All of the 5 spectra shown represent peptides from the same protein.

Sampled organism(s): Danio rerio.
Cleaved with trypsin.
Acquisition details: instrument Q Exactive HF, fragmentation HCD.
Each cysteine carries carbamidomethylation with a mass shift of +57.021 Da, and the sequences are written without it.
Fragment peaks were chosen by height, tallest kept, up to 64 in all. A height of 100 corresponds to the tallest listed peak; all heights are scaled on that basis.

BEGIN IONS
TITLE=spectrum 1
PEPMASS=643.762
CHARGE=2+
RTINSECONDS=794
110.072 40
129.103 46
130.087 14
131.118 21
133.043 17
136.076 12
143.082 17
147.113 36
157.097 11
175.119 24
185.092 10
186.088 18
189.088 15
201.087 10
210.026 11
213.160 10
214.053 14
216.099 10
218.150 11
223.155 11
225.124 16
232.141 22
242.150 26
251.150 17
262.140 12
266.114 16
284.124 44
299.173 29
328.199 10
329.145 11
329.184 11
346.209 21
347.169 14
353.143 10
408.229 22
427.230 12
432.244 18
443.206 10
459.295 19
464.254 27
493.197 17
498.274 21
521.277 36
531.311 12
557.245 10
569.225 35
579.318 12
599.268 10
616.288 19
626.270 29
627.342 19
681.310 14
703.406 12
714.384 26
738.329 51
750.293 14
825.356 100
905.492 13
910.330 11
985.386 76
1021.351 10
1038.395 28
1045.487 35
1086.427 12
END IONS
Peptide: [Acetyl]-ASTCSGCGPGYK, confident
Labelled peaks: 129.103 [y1-H2O], 130.087 [y1-NH3], 133.043 [immonium C(cam)], 136.076 [immonium Y], 147.113 [y1], 201.087 [b2], 284.124 [b3-H2O], 464.254 [y4], 493.197 [y9²⁺], 521.277 [y5], 681.310 [y6], 738.329 [y7], 825.356 [y8], 985.386 [y9], 1086.427 [y10]

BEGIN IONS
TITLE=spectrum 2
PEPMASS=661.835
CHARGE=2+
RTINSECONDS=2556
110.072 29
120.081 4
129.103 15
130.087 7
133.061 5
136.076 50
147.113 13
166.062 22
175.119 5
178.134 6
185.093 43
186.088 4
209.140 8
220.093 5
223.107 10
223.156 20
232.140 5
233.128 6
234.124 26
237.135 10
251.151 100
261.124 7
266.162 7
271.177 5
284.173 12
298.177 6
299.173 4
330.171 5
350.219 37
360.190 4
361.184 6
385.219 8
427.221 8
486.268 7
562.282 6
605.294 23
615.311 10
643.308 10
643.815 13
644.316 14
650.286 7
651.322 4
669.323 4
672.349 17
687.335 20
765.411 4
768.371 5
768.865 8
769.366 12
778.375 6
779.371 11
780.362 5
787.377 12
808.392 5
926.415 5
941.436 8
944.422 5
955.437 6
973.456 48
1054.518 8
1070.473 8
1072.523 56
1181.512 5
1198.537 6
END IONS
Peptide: LHVWDWTTHK, confident
Labelled peaks: 110.072 [immonium H], 129.103 [y1-H2O], 130.087 [y1-NH3], 147.113 [y1], 209.140 [int(HV-CO)], 223.156 [a2], 237.135 [int(HV)], 251.151 [b2], 266.162 [y2-H2O], 284.173 [y2], 350.219 [b3], 385.219 [y3], 486.268 [y4], 605.294 [y9²⁺], 651.322 [b5], 672.349 [y5], 769.366 [y6-H2O], 787.377 [y6], 955.437 [y7-H2O], 973.456 [y7], 1054.518 [y8-H2O], 1072.523 [y8]

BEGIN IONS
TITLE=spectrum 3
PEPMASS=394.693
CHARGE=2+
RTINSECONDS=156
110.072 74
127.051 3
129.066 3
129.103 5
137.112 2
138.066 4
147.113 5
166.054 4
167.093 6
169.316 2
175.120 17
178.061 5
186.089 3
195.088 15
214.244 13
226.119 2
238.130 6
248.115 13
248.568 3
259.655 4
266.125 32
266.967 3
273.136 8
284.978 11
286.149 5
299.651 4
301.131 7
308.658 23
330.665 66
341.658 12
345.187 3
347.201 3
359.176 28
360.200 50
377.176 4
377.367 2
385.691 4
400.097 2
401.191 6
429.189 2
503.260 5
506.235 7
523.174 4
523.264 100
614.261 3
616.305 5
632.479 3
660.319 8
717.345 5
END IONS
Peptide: AGHYGQR, confident
Labelled peaks: 110.072 [immonium H], 129.066 [b2], 167.093 [int(GH-CO)], 175.120 [y1], 186.089 [int(GQ)], 195.088 [int(GH)], 238.130 [a3], 248.115 [b3-H2O], 266.125 [b3], 273.136 [int(HY-CO)], 286.149 [y2-NH3], 301.131 [int(HY)], 330.665 [y5²⁺], 359.176 [y6²⁺], 360.200 [y3], 385.691 [p-H2O²⁺], 429.189 [b4], 506.235 [y4-NH3], 523.264 [y4], 660.319 [y5], 717.345 [y6]

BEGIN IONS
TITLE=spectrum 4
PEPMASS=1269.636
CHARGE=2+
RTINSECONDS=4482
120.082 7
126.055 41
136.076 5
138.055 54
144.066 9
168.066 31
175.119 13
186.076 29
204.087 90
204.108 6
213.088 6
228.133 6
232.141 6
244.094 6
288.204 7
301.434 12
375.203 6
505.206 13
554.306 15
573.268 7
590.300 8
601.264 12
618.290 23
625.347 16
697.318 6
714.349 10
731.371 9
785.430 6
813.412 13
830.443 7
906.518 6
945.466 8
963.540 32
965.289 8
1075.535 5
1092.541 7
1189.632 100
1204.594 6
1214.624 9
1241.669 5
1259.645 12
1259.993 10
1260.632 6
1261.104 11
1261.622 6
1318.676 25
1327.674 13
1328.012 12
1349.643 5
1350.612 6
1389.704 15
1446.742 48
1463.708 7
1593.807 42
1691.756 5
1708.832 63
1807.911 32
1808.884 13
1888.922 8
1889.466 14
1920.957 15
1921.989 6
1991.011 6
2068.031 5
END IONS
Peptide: LNENFLVDFGAEPEGPALAHELR, confident
Labelled peaks: 120.082 [immonium F], 175.119 [y1], 228.133 [b2], 244.094 [int(NE)], 288.204 [y2], 375.203 [int(NFL)], 505.206 [int(NENF)], 554.306 [y4], 601.264 [b5-NH3], 618.290 [b5], 625.347 [y5], 714.349 [b6-NH3], 731.371 [b6], 813.412 [b7-NH3], 830.443 [b7], 906.518 [y8], 945.466 [b8], 963.540 [y9], 1092.541 [b9], 1189.632 [y11], 1204.594 [y22-NH3²⁺], 1260.632 [p-H2O²⁺], 1318.676 [y12], 1349.643 [b12], 1389.704 [y13], 1446.742 [y14], 1593.807 [y15], 1708.832 [y16], 1807.911 [y17], 2068.031 [y19]

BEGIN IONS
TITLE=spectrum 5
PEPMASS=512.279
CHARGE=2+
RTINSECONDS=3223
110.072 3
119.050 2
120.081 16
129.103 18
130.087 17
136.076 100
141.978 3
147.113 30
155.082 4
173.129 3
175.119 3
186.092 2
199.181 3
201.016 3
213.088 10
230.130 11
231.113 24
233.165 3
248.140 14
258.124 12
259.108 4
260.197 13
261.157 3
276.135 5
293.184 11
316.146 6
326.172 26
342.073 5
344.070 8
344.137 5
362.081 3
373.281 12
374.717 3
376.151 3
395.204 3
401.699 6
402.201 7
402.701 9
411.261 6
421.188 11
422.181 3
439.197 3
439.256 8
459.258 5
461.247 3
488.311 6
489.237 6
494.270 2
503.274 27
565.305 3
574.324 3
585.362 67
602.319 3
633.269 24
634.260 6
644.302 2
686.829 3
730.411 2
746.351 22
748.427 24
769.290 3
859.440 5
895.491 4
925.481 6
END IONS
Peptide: QFYPDLIK, confident
Labelled peaks: 120.081 [immonium F], 129.103 [y1-H2O], 130.087 [y1-NH3], 136.076 [immonium Y], 147.113 [y1], 213.088 [int(PD)], 248.140 [a2], 258.124 [b2-H2O], 259.108 [b2-NH3], 260.197 [y2], 276.135 [b2], 293.184 [y5²⁺], 326.172 [int(PDL)], 373.281 [y3], 374.717 [y6²⁺], 376.151 [int(YPD)], 421.188 [b3-H2O], 439.197 [b3], 439.256 [int(PDLI)], 488.311 [y4], 489.237 [int(YPDL)], 503.274 [p-H2O²⁺], 585.362 [y5], 633.269 [b5-H2O], 730.411 [y6-H2O], 746.351 [b6-H2O], 748.427 [y6], 859.440 [b7-H2O], 895.491 [y7]

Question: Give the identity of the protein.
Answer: Methanethiol oxidase (selenbp1, Q6PHD9).

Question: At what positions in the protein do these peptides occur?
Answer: ASTCSGCGPGYK (2-13), AGHYGQR (221-227), LHVWDWTTHK (228-237), QFYPDLIK (397-404), LNENFLVDFGAEPEGPALAHELR (423-445).

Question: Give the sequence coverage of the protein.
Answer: The covered part amounts to 60 of 457 residues (13%).